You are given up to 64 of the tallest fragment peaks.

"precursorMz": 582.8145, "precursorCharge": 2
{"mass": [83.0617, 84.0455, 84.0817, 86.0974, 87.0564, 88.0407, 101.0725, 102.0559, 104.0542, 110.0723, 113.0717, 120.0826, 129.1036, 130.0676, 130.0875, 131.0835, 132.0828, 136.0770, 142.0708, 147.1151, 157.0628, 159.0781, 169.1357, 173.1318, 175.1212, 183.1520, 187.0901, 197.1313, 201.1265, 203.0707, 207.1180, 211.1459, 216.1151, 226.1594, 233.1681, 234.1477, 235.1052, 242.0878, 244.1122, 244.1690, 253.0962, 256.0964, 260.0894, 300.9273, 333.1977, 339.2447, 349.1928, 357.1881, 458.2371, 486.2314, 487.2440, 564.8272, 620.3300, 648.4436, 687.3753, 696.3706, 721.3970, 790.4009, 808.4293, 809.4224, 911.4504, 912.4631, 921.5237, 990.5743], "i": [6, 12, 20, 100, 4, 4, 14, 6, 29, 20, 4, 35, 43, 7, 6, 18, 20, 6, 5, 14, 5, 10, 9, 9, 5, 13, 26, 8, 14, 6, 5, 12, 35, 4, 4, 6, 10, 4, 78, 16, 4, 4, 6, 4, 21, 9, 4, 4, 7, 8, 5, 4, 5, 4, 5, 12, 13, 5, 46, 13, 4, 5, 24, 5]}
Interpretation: GWISTSSIWK
P(correct): 99%
Could also be: -
Modifications: none; Molecular formula: C55H81N13O15; Monoisotopic mass: 1163.5975 Da; Precursor error: +14.5 ppm; Intensity explained: 47%; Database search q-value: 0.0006; Species: Homo sapiens; Precursor neutral mass: 1163.614 Da; Cleavage: one end was not made by the enzyme; Stretches of unproven order: G1-W2, T5-I8
Assignments: 86.0974 [immonium L/I], 244.1122 [b2], 808.4293 [y7], 129.1036 [y1-H2O], 216.1151 [a2], 921.5237 [y8], 333.1977 [y2], 84.0817 [immonium K-NH3], 147.1151 [y1], 721.3970 [y6], 130.0875 [y1-NH3], 790.4009 [y7-H2O], 357.1881 [b3]

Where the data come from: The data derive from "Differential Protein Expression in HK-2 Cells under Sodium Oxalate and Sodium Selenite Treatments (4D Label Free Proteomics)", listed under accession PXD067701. Taxon: Homo sapiens. The sample: strain: HK-2; material: cells. Enzymatic digestion was performed using trypsin. How were the spectra acquired? On Q Exactive, using HCD.